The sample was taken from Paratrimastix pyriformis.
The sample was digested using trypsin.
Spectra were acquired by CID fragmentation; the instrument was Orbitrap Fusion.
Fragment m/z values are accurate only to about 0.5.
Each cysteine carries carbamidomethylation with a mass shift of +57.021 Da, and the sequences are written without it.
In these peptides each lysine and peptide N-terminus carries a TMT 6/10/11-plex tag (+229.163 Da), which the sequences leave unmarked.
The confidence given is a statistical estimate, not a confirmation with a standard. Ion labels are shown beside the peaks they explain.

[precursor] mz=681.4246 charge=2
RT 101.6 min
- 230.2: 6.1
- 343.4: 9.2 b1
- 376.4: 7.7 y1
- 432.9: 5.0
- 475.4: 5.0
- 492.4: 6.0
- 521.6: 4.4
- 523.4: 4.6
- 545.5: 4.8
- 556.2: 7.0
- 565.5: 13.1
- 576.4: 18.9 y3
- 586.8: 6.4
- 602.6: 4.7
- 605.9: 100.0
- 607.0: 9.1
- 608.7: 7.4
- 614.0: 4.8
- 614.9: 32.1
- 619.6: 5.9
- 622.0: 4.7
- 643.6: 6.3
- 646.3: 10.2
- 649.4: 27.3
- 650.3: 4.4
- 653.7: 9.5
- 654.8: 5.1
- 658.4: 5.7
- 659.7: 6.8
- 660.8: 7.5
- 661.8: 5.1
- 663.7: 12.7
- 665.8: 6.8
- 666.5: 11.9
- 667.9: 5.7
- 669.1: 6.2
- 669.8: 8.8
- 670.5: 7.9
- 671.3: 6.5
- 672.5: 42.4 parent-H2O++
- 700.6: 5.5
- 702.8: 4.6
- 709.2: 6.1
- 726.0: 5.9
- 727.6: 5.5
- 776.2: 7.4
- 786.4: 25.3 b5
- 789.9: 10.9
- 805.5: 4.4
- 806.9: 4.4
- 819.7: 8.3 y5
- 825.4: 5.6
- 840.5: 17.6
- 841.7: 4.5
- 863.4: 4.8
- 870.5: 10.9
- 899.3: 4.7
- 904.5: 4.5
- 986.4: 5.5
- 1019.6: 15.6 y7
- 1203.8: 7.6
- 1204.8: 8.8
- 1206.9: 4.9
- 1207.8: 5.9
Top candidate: ISIQDLSK (prob. 95%)
PTMs: only the fixed ones; Chemical formula: C55[13C]8H110N12[15N]2O18; Calculated mass: 1360.8332 Da; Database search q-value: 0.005; From protein: C2 domain-containing protein (PAPYR_10649, A0ABQ8U7A1); Location: 82-89; Protein's organism: Paratrimastix pyriformis; Precursor neutral mass: 1360.835 Da